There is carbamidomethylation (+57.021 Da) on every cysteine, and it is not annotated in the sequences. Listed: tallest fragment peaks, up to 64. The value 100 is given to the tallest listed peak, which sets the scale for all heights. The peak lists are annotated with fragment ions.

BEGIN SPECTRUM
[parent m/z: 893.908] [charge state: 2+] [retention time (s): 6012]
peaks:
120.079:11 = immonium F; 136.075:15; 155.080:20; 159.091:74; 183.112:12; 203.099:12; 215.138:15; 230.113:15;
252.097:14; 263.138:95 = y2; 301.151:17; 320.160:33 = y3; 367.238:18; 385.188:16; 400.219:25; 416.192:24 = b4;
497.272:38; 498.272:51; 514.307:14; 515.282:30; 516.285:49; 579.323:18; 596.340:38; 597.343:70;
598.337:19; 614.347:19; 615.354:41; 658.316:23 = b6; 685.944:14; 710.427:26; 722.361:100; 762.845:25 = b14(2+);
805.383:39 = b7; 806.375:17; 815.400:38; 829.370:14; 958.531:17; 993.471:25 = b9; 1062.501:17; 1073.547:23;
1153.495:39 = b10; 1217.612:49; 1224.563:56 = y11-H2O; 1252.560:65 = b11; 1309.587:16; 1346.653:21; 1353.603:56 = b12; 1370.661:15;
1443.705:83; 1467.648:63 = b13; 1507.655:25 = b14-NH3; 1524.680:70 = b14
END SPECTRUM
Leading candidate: RGSDELFSTCVTNGPF [99%]
Modifications: only the fixed ones
Intensity explained: 37%
Bond coverage: 9 of 15
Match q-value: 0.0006
Source protein: Polypyrimidine tract-binding protein 1 (PTBP1, P26599)
Protein positions: 14-29
Measured neutral mass: 1785.801 Da
Residues the ladder does not order: R1-D4, E5-L6, S8-T9, P15-F16

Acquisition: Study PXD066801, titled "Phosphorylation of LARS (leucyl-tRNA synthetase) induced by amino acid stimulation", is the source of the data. Sample: Homo sapiens. Sample details: strain: HEK293T; material: cells; genotype: overexpression of FLAG-tagged LARS; extract: anti-FLAG affinity purification, in-gel digest of LARS band. Protein digestion was performed with trypsin. Spectra from Orbitrap Eclipse.